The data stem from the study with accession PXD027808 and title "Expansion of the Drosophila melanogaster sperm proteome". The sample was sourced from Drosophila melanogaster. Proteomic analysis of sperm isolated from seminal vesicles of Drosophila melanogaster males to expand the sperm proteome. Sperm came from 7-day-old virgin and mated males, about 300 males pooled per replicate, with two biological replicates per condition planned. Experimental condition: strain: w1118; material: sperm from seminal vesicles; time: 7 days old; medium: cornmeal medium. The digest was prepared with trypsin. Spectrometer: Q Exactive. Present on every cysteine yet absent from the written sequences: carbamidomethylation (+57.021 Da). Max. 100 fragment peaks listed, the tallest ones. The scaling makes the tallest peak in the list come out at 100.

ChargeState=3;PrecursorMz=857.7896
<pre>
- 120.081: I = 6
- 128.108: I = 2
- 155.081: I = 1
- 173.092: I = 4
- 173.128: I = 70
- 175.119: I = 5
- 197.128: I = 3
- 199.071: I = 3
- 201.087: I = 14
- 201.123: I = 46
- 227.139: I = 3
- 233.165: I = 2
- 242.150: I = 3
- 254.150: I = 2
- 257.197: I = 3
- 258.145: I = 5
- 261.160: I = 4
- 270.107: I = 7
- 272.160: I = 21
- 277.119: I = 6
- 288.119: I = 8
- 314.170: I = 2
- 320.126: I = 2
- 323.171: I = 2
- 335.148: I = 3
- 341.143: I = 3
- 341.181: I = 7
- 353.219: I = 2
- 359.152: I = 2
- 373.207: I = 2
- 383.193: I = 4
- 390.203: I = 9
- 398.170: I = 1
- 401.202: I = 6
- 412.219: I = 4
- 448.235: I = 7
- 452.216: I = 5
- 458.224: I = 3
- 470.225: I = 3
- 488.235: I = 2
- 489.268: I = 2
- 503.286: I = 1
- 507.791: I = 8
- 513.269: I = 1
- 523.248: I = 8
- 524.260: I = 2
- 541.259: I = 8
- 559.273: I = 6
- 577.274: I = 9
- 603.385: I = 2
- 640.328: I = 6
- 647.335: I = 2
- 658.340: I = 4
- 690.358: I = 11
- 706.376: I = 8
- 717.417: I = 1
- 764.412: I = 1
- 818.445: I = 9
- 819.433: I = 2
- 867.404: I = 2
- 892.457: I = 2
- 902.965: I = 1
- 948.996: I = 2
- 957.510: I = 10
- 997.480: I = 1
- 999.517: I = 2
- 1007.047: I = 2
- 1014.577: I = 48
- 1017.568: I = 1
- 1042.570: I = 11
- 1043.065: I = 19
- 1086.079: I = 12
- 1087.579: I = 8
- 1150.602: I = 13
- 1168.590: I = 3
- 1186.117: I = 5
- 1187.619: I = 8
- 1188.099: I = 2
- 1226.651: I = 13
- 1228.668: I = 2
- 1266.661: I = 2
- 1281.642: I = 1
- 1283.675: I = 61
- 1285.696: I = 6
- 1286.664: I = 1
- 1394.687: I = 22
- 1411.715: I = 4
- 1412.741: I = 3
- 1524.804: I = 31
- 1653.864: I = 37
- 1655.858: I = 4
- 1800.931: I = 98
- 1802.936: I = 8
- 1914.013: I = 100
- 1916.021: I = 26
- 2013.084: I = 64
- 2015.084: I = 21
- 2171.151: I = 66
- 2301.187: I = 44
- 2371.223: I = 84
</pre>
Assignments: {"175.119": "y1 +R", "335.148": "y2 +C", "448.235": "y3 +L", "577.274": "y4 +E", "690.358": "y5 +I", "1014.577": "y8 +PVK", "507.791": "y8^2", "1226.651": "y10 +PD", "1283.675": "y11 +G", "706.376": "y12^2 +Q", "1524.804": "y13 +L", "1653.864": "y14 +E", "1800.931": "y15 +F", "1914.013": "y16 +L", "957.510": "y16^2", "2013.084": "y17 +V", "1007.047": "y17^2", "1042.570": "y18^2 +A", "2171.151": "y19 +S", "1086.079": "y19^2", "1150.602": "y20^2 +E", "2371.223": "y21 +A", "1186.117": "y21^2", "201.123": "b2 +SL", "272.160": "b3 +A", "401.202": "b4 +E", "488.235": "b5 +S", "559.273": "b6 +A", "658.340": "b7 +V", "1266.661": "y11-NH3", "892.457": "y15-NH3^2", "948.996": "y16-NH3^2", "254.150": "b3-H2O", "383.193": "b4-H2O", "470.225": "b5-H2O", "541.259": "b6-H2O", "640.328": "b7-H2O", "173.128": "a2", "373.207": "a4", "155.081": "GP internal", "173.092": "AE-CO internal", "197.128": "PV internal", "201.087": "AE internal", "233.165": "LF-CO internal", "242.150": "LQ internal", "258.145": "SAV internal", "261.160": "LF internal", "270.107": "GPD internal", "277.119": "FE internal", "288.119": "AES internal", "314.170": "LAE internal", "390.203": "LFE internal", "489.268": "VLFE internal", "503.286": "LFEL internal", "120.081": "F immonium", "1043.065": "y18^2 iso1"}
Candidates, best first:
#1 SLAESAVLFELQGPDPVKIELCR	confident
Calculated monoisotopic mass: 2570.3414 Da
Intensity explained: 80%
Bonds covered: 18 of 22
Protein match: Male fertility factor kl5 (kl-5, Q5LJN5)
Protein positions: 1347-1369
Taxon: Drosophila melanogaster
Precursor neutral mass: 2570.347 Da
Residues the ladder does not order: S1-L2, P14-D15, P16-K18